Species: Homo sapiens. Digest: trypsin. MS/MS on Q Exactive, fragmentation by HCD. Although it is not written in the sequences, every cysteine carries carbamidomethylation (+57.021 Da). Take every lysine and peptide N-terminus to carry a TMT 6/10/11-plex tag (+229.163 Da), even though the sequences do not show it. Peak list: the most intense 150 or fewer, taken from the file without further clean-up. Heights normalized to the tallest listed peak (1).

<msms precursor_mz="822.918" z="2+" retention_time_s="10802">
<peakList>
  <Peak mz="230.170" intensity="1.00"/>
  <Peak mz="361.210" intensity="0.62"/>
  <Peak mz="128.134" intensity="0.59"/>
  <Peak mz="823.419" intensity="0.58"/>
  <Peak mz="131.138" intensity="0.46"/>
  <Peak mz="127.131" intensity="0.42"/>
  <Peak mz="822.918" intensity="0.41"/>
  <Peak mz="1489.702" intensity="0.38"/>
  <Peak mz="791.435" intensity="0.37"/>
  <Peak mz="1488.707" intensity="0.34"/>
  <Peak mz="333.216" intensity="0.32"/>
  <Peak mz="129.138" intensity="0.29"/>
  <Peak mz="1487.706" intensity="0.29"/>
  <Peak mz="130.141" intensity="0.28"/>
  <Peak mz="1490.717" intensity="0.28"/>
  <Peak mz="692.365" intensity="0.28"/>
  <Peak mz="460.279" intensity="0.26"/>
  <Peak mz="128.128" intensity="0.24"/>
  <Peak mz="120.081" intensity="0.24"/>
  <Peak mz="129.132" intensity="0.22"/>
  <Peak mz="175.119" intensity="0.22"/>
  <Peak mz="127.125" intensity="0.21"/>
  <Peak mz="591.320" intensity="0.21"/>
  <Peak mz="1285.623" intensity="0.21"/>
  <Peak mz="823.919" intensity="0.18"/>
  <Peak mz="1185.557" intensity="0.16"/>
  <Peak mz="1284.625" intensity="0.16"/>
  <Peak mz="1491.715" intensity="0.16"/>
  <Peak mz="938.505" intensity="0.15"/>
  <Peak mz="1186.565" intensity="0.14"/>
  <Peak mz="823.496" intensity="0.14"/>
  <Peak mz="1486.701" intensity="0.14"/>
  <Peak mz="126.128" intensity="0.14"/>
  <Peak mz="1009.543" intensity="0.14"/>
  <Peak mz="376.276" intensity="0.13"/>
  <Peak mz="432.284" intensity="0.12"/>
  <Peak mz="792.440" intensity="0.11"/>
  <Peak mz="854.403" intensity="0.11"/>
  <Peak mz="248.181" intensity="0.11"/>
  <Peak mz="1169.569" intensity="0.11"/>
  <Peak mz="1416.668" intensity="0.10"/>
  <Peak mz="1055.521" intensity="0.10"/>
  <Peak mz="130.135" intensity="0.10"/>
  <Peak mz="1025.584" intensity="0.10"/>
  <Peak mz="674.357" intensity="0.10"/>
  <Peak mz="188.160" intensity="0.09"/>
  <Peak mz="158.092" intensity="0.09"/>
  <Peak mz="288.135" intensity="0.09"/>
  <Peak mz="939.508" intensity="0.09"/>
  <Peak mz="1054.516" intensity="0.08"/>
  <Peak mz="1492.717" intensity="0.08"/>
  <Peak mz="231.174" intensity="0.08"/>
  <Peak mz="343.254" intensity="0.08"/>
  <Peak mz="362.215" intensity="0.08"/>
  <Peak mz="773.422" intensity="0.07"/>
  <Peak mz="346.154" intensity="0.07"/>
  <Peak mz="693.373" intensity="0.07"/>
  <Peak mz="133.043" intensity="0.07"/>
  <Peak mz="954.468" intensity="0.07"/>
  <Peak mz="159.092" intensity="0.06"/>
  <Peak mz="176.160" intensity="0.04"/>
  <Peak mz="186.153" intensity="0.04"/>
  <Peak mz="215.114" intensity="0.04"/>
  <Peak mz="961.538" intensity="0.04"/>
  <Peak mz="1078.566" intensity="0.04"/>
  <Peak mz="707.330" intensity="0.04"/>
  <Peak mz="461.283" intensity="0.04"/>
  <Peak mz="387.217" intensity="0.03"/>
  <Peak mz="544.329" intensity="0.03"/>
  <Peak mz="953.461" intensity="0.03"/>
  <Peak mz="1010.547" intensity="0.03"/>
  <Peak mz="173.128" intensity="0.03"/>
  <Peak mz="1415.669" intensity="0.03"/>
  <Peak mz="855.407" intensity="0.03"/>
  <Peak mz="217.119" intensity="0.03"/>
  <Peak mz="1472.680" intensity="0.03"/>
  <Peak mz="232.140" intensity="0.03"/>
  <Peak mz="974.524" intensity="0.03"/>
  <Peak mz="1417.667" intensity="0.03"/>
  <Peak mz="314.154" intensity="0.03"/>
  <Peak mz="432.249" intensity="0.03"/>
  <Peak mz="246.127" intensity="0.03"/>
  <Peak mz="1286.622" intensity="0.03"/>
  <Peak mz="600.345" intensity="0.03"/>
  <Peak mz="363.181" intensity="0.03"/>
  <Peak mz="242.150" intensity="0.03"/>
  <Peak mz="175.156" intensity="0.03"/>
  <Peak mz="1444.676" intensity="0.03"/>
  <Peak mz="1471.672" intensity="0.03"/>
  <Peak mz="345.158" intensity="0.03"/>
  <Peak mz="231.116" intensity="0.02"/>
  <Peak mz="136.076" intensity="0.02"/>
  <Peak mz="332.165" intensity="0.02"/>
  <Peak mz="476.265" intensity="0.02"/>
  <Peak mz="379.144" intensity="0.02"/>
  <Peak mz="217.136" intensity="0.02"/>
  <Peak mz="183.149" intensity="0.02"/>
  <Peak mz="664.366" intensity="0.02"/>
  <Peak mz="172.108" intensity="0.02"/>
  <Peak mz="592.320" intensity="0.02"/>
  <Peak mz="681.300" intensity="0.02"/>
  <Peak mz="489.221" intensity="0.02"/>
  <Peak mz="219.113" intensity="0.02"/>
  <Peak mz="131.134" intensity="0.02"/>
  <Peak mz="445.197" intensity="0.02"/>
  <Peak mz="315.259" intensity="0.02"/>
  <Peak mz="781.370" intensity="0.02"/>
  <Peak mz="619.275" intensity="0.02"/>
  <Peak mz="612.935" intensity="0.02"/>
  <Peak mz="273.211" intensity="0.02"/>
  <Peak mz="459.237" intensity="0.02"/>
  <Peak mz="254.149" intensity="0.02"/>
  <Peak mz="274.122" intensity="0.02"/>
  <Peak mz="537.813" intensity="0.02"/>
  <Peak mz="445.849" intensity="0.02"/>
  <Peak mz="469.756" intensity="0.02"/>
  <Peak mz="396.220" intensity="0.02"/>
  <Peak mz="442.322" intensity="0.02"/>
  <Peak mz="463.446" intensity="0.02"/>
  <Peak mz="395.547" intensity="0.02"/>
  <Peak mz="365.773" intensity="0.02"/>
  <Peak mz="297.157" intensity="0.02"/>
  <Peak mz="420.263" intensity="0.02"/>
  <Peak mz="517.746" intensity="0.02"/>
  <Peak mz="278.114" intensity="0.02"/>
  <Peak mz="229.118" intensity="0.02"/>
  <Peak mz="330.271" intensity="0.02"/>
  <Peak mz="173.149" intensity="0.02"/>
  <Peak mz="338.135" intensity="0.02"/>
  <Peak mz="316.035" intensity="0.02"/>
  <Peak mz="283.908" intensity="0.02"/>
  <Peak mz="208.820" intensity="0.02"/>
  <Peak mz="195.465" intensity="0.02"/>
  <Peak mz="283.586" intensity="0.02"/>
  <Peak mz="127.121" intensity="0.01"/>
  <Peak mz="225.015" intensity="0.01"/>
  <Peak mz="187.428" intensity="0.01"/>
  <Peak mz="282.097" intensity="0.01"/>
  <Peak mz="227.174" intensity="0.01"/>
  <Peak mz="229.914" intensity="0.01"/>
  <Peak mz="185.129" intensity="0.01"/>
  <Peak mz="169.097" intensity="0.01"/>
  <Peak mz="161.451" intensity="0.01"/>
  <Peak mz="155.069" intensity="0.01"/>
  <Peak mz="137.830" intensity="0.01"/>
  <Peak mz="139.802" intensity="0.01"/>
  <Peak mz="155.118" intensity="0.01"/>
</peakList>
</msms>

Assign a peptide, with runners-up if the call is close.
MVMTVFACLMGR
Estimated probability: 99%
Other candidates: none

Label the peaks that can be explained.
230.170 [cleaved tag] | 361.210 [b1] | 128.134 [reporter] | 823.419 [prec^2 M+1] | 131.138 [reporter] | 127.131 [reporter] | 822.918 [prec^2] | 791.435 [b5] | 333.216 [a1] | 129.138 [reporter] | 130.141 [reporter] | 692.365 [b4] | 460.279 [b2] | 128.128 [reporter] | 120.081 [imm(F)] | 129.132 [reporter] | 175.119 [y1] | 127.125 [reporter] | 591.320 [b3] | 1285.623 [y11 M+1] | 823.919 [prec^2 M+2] | 1185.557 [y10] | 1284.625 [y11] | 938.505 [b6] | 1186.565 [y10 M+1] | 126.128 [reporter] | 1009.543 [b7] | 432.284 [a2] | 792.440 [b5 M+1] | 854.403 [y7] | 1169.569 [b8] | 1055.521 [y9 M+1] | 130.135 [reporter] | 674.357 [b4-H2O] | 158.092 [y1-NH3] | 939.508 [b6 M+1] | 1054.516 [y9] | 231.174 [cleaved tag M+1] | 362.215 [b1 M+1] | 773.422 [b5-H2O] | 346.154 [y3-NH3] | 693.373 [b4 M+1] | 133.043 [imm(C(cam))] | 215.114 [y2-NH3] | 707.330 [y6] | 461.283 [b2 M+1] | 953.461 [y8] | 1010.547 [b7 M+1] | 855.407 [y7 M+1] | 232.140 [y2] | 314.154 [int. VMT-H2O] | 246.127 [int. CL-CO] | 1286.622 [y11 M+2] | 363.181 [y3] | 345.158 [int. ACL] | 231.116 [int. VM] | 332.165 [int. VMT] | 476.265 [y4] | 379.144 [int. FAC] | 592.320 [b3 M+1] | 219.113 [int. FA] | 131.134 [reporter] | 619.275 [y5-NH3] | 459.237 [y4-NH3] | 274.122 [int. CL] | 127.121 [reporter]